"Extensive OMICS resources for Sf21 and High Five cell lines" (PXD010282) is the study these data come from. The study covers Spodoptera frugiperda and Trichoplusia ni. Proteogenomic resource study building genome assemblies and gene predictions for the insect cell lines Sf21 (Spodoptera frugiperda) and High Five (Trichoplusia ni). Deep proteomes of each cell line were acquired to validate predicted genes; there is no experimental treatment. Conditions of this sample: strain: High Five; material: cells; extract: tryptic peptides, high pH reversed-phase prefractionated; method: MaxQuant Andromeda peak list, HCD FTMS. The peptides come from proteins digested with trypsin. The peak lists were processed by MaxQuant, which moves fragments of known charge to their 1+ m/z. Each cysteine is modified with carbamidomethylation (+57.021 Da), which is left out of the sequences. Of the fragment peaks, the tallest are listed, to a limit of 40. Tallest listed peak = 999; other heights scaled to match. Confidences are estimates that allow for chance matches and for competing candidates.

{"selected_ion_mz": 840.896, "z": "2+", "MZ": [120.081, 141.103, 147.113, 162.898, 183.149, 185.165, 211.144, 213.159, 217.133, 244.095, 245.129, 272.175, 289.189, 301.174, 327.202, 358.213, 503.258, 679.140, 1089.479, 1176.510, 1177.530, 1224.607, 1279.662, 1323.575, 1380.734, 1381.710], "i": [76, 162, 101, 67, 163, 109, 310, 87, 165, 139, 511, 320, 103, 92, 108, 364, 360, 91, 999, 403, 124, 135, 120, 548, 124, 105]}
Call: FPIFSPSESADGGQNK, high, 90%
Modified residues: none; Molecular formula: C74H109N19O26; Calculated mass: 1679.7791 Da; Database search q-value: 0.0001; From protein: 1-phosphatidylinositol 3-phosphate 5-kinase (LOC113498225, A0A7E5W020); Residues: 34-49; Taxon: Trichoplusia ni
Fragment ions: y(11) = 1089.479 | y(13) = 1323.575 | b(2) = 245.129 | y(12) = 1176.510 | b(3) = 358.213 | y(5) = 503.258 | internal PI = 211.144 | a(2) = 217.133 | internal PI-CO = 183.149 | internal ADG = 244.095 | y(1) = 147.113 | Imm-F = 120.081